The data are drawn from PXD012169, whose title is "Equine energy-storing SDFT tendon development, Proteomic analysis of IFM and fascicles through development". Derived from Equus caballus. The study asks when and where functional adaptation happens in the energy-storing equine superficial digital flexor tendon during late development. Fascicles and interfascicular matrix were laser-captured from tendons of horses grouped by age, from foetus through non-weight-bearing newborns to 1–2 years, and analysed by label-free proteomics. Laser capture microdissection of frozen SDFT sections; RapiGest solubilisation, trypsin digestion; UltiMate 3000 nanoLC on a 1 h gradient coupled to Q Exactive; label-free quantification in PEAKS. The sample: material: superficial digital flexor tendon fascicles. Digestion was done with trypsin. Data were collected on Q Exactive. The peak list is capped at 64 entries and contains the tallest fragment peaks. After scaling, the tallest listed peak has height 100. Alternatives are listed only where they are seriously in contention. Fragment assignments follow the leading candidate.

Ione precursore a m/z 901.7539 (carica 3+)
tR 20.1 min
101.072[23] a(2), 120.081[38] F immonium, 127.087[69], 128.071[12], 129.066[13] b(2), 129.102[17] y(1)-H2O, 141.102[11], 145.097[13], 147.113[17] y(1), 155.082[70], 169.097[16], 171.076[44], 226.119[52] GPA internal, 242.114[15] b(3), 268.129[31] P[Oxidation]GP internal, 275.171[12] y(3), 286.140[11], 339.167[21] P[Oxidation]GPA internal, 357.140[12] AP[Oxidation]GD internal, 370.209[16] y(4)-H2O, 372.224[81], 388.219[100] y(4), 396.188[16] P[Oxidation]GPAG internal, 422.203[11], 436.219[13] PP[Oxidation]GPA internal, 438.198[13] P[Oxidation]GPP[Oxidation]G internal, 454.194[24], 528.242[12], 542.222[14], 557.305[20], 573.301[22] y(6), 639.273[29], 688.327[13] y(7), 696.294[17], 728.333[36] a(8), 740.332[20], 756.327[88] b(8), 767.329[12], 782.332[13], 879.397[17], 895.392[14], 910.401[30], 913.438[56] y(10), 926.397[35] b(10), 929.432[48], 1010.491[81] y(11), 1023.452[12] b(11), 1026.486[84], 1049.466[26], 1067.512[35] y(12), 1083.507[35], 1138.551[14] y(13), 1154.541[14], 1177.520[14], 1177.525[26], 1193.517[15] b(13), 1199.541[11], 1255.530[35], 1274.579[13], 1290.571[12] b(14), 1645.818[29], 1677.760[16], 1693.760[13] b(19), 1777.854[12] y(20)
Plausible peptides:
1. GAP[Oxidation]GDRGEP[Oxidation]GPP[Oxidation]GPAGFAGPPGADGQP[Oxidation]GAK | low
2. GAP[Oxidation]GDRGEP[Oxidation]GPPGPAGFAGPP[Oxidation]GADGQP[Oxidation]GAK | very low
The peaks do not settle the modification site.